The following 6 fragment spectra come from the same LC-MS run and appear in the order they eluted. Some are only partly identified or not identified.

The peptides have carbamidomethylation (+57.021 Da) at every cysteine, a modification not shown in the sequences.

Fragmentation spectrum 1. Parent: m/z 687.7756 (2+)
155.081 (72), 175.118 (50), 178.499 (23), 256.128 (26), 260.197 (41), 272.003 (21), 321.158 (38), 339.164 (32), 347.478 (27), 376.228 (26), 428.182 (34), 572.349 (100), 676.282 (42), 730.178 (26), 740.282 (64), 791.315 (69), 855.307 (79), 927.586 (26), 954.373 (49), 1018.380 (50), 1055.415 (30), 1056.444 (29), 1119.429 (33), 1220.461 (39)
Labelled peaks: y1 +R at 175.118; y6 at 740.282; y7 +N(deam) at 855.307; y8 +Y at 1018.380; y9 +T at 1119.429; y10 +T at 1220.461; b2 +GP at 155.081; b3 +T at 256.128; y6-CH4SO at 676.282; y8-CH4SO at 954.373; y9-CH4SO at 1055.415; b4-H2O at 339.164
ID: GPTTYN(deam)SCGNM(ox)R [high]
Modified residues: deamidation on N6 and oxidation on M11 | Chemical formula: C53H83N17O22S2 | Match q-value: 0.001 | Species: Aquifex aeolicus

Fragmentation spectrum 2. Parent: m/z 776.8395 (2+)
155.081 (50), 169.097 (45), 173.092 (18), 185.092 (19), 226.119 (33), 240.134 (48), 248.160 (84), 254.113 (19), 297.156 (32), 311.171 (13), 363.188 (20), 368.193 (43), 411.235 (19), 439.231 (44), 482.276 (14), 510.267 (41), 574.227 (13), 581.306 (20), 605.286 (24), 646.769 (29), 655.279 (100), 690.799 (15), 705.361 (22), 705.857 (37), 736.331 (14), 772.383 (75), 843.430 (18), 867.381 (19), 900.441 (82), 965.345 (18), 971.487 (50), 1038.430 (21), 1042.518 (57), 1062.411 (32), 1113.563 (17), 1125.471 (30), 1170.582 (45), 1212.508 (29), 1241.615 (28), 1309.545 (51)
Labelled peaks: y2 +TK at 248.160; y3 +N(deam) at 363.188; y5 +NQ at 605.286; y6 +M at 736.331; y7 +M at 867.381; y9 +GN at 1038.430; y10 +S at 1125.471; y11 +S at 1212.508; y12 +P at 1309.545; y12^2 at 655.279; y13^2 +A at 690.799; b2 +AT at 173.092; y12-NH3^2 at 646.769; b2-H2O at 155.081; b3-H2O at 226.119; int PSSGNM at 574.227
ID: ATAPSSGNMMNQN(deam)TK [fairly high]
Modified residues: deamidation on N13 | Chemical formula: C60H101N19O25S2 | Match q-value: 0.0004 | Species: Aquifex aeolicus

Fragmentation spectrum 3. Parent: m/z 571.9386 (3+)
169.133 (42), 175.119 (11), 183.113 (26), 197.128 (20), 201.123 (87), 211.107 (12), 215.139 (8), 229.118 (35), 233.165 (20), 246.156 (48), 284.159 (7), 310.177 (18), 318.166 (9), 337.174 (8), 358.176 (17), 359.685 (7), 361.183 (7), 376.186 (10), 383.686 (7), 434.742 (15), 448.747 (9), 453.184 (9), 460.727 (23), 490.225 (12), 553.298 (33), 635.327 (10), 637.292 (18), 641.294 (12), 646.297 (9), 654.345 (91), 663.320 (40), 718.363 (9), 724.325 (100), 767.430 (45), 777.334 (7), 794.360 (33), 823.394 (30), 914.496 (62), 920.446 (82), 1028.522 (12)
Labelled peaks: y1 +R at 175.119; y2 +A at 246.156; y3 +D at 361.183; y4 +E at 490.225; y5 +F at 637.292; y6 +S at 724.325; y7 +V at 823.394; y8 +P at 920.446; y8^2 at 460.727; b5 at 453.184; b7 +PL at 663.320; b8 +M at 794.360; b7-NH3 at 646.297; b8-NH3 at 777.334; a7 at 635.327; int PV-CO at 169.133; int PV at 197.128; int PVS at 284.159
ID: GSHNGPLMPVSFEDAR [high]
Modified residues: none | Chemical formula: C73H112N22O24S | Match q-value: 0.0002 | Species: Aquifex aeolicus

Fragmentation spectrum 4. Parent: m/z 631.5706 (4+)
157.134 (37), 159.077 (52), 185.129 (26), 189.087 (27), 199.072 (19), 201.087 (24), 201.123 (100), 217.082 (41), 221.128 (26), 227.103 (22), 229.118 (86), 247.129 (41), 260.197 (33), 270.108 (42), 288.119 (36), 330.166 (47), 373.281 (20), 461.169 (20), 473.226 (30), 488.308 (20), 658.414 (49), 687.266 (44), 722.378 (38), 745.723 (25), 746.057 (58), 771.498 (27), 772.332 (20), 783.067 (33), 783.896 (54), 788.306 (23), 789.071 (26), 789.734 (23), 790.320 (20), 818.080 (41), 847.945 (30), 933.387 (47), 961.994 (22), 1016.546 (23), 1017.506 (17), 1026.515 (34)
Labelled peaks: y2 +IK at 260.197; y3 +I at 373.281; y4 +D at 488.308; y6 +GI at 658.414; y7 +L at 771.498; y14^2 at 783.896; y15^2 +K at 847.945; y17^2 +DL at 961.994; y18^2 +E at 1026.515; y19^3 +L at 722.378; y20^3 +A at 746.057; y21^3 +E at 789.071; y22^3 +S at 818.080; b2 +AS at 159.077; b3 +E at 288.119; y18-H2O^2 at 1017.506; b3-H2O at 270.108; int AL-CO at 157.134; int AL at 185.129; int SE-CO at 189.087; int SE-H2O at 199.072; int EA at 201.087; int DL-CO at 201.123; int SE at 217.082; int DL at 229.118
ID: ASEALEDLKGDN(deam)HDQQLGIDIIK [medium]; alternatively ASEALEDLKGDNHDQ(deam)QLGIDIIK [very low]; alternatively ASEALEDLKGDNHDQQ(deam)LGIDIIK [very low]
Species: Aquifex aeolicus

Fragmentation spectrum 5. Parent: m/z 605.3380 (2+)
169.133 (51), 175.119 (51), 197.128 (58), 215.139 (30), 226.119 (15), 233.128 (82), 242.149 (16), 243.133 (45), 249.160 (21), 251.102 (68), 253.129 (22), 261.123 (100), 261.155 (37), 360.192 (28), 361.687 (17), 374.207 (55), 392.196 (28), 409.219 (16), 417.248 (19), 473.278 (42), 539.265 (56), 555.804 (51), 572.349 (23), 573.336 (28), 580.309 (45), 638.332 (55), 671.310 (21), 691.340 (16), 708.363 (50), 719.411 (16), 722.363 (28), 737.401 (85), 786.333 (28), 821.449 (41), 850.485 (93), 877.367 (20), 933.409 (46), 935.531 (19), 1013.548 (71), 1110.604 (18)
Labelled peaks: y2 +NK at 261.155; y3 +M at 392.196; y4 +F at 539.265; y5 +V at 638.332; y6 +V at 737.401; y7 +I at 850.485; y8 +Y at 1013.548; y9 +P at 1110.604; y9^2 at 555.804; b2 +VP at 197.128; b3 +Y at 360.192; b4 +I at 473.278; b5 +V at 572.349; a2 at 169.133; int PY-CO at 233.128; int PY at 261.123; int PYI at 374.207; int PYIVVF at 719.411
ID: VPYIVVFMNK [high]
Modified residues: none | Chemical formula: C59H92N12O13S | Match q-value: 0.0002 | Species: Aquifex aeolicus | Termini: one end was not made by the enzyme

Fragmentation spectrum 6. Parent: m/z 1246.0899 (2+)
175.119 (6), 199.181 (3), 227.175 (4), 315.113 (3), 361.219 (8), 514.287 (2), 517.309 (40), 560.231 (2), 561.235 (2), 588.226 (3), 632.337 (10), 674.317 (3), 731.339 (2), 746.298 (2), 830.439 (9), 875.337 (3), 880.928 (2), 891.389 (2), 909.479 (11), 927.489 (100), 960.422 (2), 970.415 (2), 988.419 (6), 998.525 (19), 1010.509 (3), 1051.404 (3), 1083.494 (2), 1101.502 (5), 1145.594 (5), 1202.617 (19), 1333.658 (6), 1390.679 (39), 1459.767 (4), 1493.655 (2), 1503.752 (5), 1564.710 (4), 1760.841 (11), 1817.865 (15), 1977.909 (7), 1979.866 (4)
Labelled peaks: y1 +R at 175.119; y3 +SV at 361.219; y5 +GV at 517.309; y6 +N(deam) at 632.337; y8 +PT at 830.439; y9 +P at 927.489; y10 +A at 998.525; y11 +F at 1145.594; y12 +G at 1202.617; y13 +M at 1333.658; y14 +G at 1390.679; y15 +I at 1503.752; y17 +PC at 1760.841; y17^2 at 880.928; y18 +G at 1817.865; y19 +C at 1977.909; b2 +IL at 227.175; b5 +ESA at 514.287; b6 +C at 674.317; b7 +G at 731.339; b9 +PC at 988.419; b10 +I at 1101.502; b14 at 1493.655; y9-H2O at 909.479; b9-H2O at 970.415; b10-H2O at 1083.494; a2 at 199.181; a9 at 960.422; int CGP at 315.113
ID: ILESACGPCIGMGFAPPTN(deam)GVSVR [high]
Modified residues: deamidation on N19 | Chemical formula: C106H171N29O34S3 | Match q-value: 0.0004 | Species: Aquifex aeolicus

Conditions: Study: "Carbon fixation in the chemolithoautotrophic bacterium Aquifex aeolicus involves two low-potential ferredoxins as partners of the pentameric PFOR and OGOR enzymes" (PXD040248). Sample origin: Aquifex aeolicus. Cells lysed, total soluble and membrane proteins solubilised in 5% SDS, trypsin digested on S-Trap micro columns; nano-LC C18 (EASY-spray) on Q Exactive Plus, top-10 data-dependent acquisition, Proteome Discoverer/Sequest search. Sample details: strain: VF5; material: cells; medium: SME mineral medium with thiosulfate under H2/CO2; time: late exponential phase; extract: total protein extract (5% SDS), S-Trap digestion. Digestion: trypsin. Fragmentation = HCD.